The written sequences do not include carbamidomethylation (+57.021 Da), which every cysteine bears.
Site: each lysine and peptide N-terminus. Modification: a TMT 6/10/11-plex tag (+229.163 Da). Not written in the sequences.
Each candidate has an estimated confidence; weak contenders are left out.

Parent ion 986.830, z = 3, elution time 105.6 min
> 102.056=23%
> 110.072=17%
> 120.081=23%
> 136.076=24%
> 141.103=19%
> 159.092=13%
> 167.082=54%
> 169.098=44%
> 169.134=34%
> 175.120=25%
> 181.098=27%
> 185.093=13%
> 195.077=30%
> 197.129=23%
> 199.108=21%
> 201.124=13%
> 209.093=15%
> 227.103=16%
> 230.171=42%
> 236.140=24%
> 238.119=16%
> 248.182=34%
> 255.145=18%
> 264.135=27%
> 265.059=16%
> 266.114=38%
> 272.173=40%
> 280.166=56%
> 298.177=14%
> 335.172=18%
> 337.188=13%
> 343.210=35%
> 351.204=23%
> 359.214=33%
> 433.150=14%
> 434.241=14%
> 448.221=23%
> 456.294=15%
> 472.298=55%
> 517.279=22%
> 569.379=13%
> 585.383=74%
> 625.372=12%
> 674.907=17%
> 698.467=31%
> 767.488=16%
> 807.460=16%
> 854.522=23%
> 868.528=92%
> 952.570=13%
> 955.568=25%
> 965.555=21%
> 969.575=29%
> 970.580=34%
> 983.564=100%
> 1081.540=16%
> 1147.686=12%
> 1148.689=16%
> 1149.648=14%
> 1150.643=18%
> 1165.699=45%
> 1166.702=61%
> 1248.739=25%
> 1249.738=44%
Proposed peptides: {"ELILS[Phospho]SEPS[Phospho]PAVT[Phospho]PVTPTTLIAPR": "moderate, 75%", "ELILSS[Phospho]EPS[Phospho]PAVT[Phospho]PVTPTTLIAPR": "very low, 20%"}
Protein: Sorting nexin-2 (Snx2, Q9CWK8); Protein positions: 89-112; Species: Mus musculus; Precursor neutral mass: 2957.468 Da
Peak assignments (first sequence): E immonium (102.056), y1 (175.120), tag ion (230.171), y2-NH3 (255.145), y2 (272.173), PVT-H2O internal (280.166), PVT internal (298.177), y3 (343.210), b1 (359.214), PS[Phospho]PA internal (433.150), y4 (456.294), b2 (472.298), y5 (569.379), b3 (585.383), b4 (698.467), b5-H3PO4 (767.488), b6-H3PO4 (854.522), y8 (868.528), y9 (969.575), y9 isotope (970.580), b7-H3PO4 (983.564), b7 (1081.540), y11-H2O (1147.686), y11-H2O isotope (1148.689), y11 (1165.699), y11 isotope (1166.702), y12-H3PO4 (1248.739)

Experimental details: Sample organism: Mus musculus. Conditions of this sample: method: TMT labelled, phosphopeptide enrichment, LC-MS/MS. Proteins were proteolysed with trypsin. Fragmentation | HCD.